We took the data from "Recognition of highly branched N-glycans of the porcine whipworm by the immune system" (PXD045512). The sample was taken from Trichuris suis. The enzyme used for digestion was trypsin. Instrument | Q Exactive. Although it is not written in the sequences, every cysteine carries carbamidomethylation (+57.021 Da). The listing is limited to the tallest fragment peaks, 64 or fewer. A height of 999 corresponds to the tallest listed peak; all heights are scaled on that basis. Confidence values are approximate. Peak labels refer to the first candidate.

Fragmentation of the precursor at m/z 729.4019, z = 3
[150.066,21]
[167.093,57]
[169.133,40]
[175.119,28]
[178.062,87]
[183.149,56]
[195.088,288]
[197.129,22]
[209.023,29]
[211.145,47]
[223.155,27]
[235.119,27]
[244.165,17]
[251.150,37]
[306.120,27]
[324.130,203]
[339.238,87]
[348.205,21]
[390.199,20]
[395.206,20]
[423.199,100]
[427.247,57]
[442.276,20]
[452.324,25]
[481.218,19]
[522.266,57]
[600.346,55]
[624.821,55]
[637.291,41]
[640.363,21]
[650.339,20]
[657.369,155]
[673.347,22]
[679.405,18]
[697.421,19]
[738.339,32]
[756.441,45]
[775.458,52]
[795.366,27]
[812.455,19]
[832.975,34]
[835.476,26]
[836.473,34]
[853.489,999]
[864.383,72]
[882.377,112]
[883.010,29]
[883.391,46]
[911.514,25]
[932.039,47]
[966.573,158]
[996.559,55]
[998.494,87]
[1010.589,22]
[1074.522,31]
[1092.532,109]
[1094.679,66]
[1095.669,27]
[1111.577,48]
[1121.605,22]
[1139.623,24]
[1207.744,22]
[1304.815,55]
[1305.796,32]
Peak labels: 175.119 is y1 +R | 600.346 is y6 | 657.369 is y7 +G | 756.441 is y8 +V | 853.489 is y9 +P | 427.247 is y9++ | 966.573 is y10 +I | 1094.679 is y11 +K | 1207.744 is y12 +I | 1304.815 is y13 +P | 775.458 is y16++ +TGS | 832.975 is y17++ +D | 932.039 is y19++ +VV | 996.559 is y20++ +E | 195.088 is b2 +GH | 324.130 is b3 +E | 423.199 is b4 +V | 522.266 is b5 +V | 637.291 is b6 +D | 738.339 is b7 +T | 795.366 is b8 +G | 1092.532 is b11 +SPI | 835.476 is y9-H2O | 836.473 is y9-NH3 | 306.120 is b3-H2O | 864.383 is b9-H2O | 481.218 is b10-H2O++ | 1074.522 is b11-H2O | 167.093 is a2 | 395.206 is a4 | 169.133 is internal PV-CO | 183.149 is internal PI-CO | 197.129 is internal PV | 211.145 is internal PI | 339.238 is internal PIK | 452.324 is internal PIKI
Plausible peptides: {"GHEVVDTGSPIKIPVGPGTLGR": "99%"}
Precursor mass error: -0.8 ppm; Neutral mass: 2185.184 Da